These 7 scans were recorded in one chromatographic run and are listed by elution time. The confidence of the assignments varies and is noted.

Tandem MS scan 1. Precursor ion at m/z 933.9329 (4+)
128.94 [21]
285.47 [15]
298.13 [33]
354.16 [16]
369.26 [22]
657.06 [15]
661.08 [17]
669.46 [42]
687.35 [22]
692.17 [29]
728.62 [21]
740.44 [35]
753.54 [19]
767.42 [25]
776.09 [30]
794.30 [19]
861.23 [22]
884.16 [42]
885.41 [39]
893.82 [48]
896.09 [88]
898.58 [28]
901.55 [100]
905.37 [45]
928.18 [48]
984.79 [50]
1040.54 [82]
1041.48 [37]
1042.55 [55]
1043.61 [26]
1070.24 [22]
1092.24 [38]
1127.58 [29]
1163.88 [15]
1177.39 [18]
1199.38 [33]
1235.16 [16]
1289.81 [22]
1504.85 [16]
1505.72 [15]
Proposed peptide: KAQEETPQQPEAAAAVTTPVT[Phospho]PAGHSHPETNSNEK (low) / KAQEETPQQPEAAAAVTT[Phospho]PVTPAGHSHPETNSNEK (very low) / KAQEETPQQPEAAAAVT[Phospho]TPVTPAGHSHPETNSNEK (very low)
Fragment ions, taking the likeliest candidate: b(9) at 1040.54, y(19) 2+ at 1042.55, b(26) 3+ at 893.82, y(20) 2+ at 1092.24, b(9) isotope at 1041.48, b(14) 2+ at 740.44, b(23) 2+ at 1199.38, b(15) 2+ or y(22) 3+ at 776.09, y(21) 2+ at 1127.58, y(6) at 692.17, y(26) 3+ at 898.58, y(25)-H2O 2+ at 1289.81, b(6) at 687.35, y(20) 3+ at 728.62, y(15)-H3PO4 2+ at 794.30, y(14) at 1504.85, b(22) 2+ or b(34)-H3PO4 3+ at 1163.88, y(14) isotope at 1505.72

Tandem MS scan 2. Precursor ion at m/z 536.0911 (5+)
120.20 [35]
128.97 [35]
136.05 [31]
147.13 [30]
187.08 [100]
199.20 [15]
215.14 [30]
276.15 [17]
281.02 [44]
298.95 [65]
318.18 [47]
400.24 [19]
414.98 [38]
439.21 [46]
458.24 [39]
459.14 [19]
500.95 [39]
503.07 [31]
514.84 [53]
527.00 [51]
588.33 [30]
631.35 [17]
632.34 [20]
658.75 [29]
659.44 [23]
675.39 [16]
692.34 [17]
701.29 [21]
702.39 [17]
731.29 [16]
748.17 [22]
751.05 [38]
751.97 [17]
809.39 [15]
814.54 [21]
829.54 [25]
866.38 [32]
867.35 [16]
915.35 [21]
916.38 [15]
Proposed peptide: TIIIHHEAIFPSPRELEGPVYEK as its M+1 isotope (very high)
Modifications: none
Matched intensity: 52%
Bond coverage: 10 of 22
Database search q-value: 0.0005
Fragment ions: a(2) at 187.08, b(9) 2+ at 514.84, y(5) 2+ at 318.18, y(3) at 439.21, b(8) 2+ at 458.24, y(13) 3+ at 500.95, y(13) 2+ at 751.05, imm(F) at 120.20, imm(Y) at 136.05, b(2) at 215.14, y(1) at 147.13, b(10) 2+ at 588.33, y(11) 2+ at 658.75, b(8) at 915.35, y(6) at 692.34, y(2) at 276.15, y(6)-NH3 or b(18)-H2O 3+ at 675.39, b(8) isotope at 916.38

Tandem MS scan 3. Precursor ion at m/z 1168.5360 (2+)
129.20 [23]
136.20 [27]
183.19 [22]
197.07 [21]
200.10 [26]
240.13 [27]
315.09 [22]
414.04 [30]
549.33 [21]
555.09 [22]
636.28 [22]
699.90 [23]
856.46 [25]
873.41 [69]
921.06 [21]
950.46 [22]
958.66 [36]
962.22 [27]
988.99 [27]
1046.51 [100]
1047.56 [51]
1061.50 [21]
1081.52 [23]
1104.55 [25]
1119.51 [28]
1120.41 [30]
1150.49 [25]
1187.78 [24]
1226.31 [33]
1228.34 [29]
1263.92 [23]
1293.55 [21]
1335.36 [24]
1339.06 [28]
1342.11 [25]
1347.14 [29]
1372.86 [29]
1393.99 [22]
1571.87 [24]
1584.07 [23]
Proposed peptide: QADVPAAVT[Phospho]DAAATTPAAEDAATK (low) / QADVPAAVTDAAATT[Phospho]PAAEDAATK (very low) / QADVPAAVTDAAAT[Phospho]TPAAEDAATK (very low)
Fragment ions, taking the likeliest candidate: b(23)-H3PO4 2+ at 1046.51, y(9) at 873.41, b(4) at 414.04, b(11) at 1119.51, y(20) 2+ at 962.22, b(2) at 200.10, y(23) 2+ at 1104.55, y(9)-NH3 at 856.46, y(1)-H2O at 129.20, b(10)-H3PO4 at 950.46, b(3) at 315.09, b(7)-NH3 at 636.28, b(2)-NH3 at 183.19

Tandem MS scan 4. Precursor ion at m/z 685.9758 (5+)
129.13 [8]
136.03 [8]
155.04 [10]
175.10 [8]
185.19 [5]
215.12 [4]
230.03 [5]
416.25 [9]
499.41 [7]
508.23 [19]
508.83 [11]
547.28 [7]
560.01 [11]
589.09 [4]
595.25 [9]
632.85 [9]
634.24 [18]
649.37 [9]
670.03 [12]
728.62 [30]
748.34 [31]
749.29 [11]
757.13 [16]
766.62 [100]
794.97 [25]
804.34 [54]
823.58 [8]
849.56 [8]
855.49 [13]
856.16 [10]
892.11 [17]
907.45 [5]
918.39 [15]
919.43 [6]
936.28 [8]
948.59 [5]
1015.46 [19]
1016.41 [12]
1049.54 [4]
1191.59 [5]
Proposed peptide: LIRHLDRVDSILLTHIGDDNLPGINSMLQR as its M+1 isotope (high)
Modifications: none
Matched intensity: 69%
Bond coverage: 13 of 29
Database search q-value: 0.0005
Fragment ions: b(20) 3+ at 766.62, b(21) 3+ at 804.34, y(6) or b(6) at 748.34, b(19) 3+ at 728.62, y(9) 2+ at 508.23, y(9) at 1015.46, y(5) at 634.24, b(15) 2+ at 892.11, y(8) at 918.39, b(23) 3+ at 855.49, y(9) isotope at 1016.41, b(9) 2+ at 560.01, y(3) at 416.25, b(15) 3+ at 595.25, b(16) 3+ at 632.85, b(14) 2+ at 823.58, y(1) at 175.10, y(4) at 547.28, y(8) isotope at 919.43, b(16) 2+ at 948.59

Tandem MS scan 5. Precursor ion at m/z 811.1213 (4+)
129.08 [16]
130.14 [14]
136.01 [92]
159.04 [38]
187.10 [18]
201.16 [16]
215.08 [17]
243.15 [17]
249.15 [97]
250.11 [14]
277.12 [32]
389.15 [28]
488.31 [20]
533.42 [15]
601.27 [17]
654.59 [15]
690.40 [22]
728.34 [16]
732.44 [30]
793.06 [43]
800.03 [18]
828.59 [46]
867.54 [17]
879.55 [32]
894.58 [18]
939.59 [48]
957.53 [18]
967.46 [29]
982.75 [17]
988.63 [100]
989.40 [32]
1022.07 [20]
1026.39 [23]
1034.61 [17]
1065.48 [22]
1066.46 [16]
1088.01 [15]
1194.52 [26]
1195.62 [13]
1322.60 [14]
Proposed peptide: YLM[Oxidation]DTGRNTEEEEAMMQEWFMLVNKK as its M+2 isotope (very high)
Modifications: oxidation on M3
Matched intensity: 77%
Bond coverage: 15 of 25
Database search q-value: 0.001
Fragment ions: y(24) 3+ at 988.63, a(2) at 249.15, imm(Y) at 136.01, y(23) 3+ at 939.59, y(13) 2+ or b(14) 2+ at 828.59, b(13) 2+ or y(12) 2+ at 793.06, imm(W) at 159.04, y(7) at 879.55, b(2) at 277.12, y(6) at 732.44, b(8) at 967.46, y(3) at 389.15, y(9) at 1194.52, y(8) at 1065.48, y(4) at 488.31, y(16) 2+ at 1022.07, y(15) 2+ at 957.53, y(21) 3+ at 867.54, y(5) at 601.27, y(8) isotope at 1066.46, b(12) 2+ at 728.34, y(1)-H2O at 129.08, y(8) 2+ at 533.42, b(18) 2+ at 1088.01, y(10) at 1322.60, y(9) isotope at 1195.62

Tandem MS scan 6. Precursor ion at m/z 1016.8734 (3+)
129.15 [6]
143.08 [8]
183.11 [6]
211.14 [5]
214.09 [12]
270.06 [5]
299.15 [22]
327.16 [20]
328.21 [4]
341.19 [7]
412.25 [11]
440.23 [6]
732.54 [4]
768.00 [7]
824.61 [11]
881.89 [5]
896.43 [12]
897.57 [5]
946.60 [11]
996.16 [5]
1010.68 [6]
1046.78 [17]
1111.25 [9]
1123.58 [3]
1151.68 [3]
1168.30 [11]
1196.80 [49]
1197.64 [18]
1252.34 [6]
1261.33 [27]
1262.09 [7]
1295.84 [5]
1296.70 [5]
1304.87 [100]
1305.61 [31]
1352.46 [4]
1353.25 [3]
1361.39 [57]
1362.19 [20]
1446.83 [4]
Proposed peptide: GVGIISEGNETVEDIAARLNIPVSQVNPR as its M+1 isotope (moderate) / GVGIISEGN[Deamidated]ETVEDIAARLNIPVSQVNPR (very low)
Fragment ions, taking the likeliest candidate: y(24) 2+ at 1304.87, y(25) 2+ at 1361.39, y(22) 2+ at 1196.80, y(23) 2+ at 1261.33, a(4) at 299.15, b(4) at 327.16, y(19) 2+ at 1046.78, y(8) at 896.43, b(3) at 214.09, a(5) at 412.25, y(15) 2+ at 824.61, y(17) 2+ at 946.60, y(21) 2+ at 1168.30, y(20) 2+ at 1111.25, y(14) 2+ at 768.00, b(5) at 440.23, a(2) at 129.15, y(23)-H2O 2+ at 1252.34, p-H2O 3+ at 1010.68, y(24)-H2O 2+ at 1295.84, y(18) 2+ at 996.16, y(16) 2+ at 881.89, y(8) isotope at 897.57, y(13) 2+ at 732.54, y(10) at 1123.58

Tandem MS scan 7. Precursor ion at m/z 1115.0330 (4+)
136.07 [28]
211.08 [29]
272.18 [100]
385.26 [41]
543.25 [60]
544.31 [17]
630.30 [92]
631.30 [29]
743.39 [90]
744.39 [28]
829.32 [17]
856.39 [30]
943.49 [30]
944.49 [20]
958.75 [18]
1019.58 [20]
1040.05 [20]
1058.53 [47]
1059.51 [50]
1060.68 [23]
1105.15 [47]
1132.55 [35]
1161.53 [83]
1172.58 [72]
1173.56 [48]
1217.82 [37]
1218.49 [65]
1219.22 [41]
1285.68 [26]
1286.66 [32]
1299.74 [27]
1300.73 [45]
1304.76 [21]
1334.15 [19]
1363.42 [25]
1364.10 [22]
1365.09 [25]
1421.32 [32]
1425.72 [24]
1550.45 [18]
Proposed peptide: DSEENKENLMLSSELKDDMLLYQDEEALNDSIISGTLPR as its M+2 isotope (high) / DSEENKENLMLSSELKDDMLLYQDEEALN[Deamidated]DSIISGTLPR as its M+1 isotope (very low)
Modifications: none
Matched intensity: 75%
Bond coverage: 19 of 38
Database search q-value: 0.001
Fragment ions, taking the likeliest candidate: y(2) at 272.18, y(6) at 630.30, y(7) at 743.39, b(20) 2+ at 1161.53, y(11) at 1172.58, b(21) 2+ at 1218.49, y(5) at 543.25, b(9) at 1059.51, y(11) isotope at 1173.56, y(10) at 1058.53, b(19) 2+ at 1105.15, y(3) at 385.26, b(24) 2+ at 1421.32, y(9) at 943.49, y(8) at 856.39, y(6) isotope at 631.30, imm(Y) at 136.07, y(7) isotope at 744.39, b(22) 2+ at 1299.74, y(12) at 1285.68, b(23) 2+ at 1363.42, b(9) isotope at 1060.68, y(23) 2+ at 1304.76, y(9) isotope at 944.49, b(26) 2+ at 1550.45, y(5) isotope at 544.31

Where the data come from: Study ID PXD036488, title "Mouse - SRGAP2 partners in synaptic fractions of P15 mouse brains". In terms of species, the sample is from Mus musculus. Recorded for this sample: strain: Swiss; material: brain synaptic membrane fraction; time: postnatal day 15; extract: co-immunoprecipitation, on-bead tryptic digest. Enzymatic digestion was performed using trypsin. Fragment spectra were generated by HCD and measured on Orbitrap Fusion. Low-resolution MS/MS; allow 0.5 m/z on fragment masses.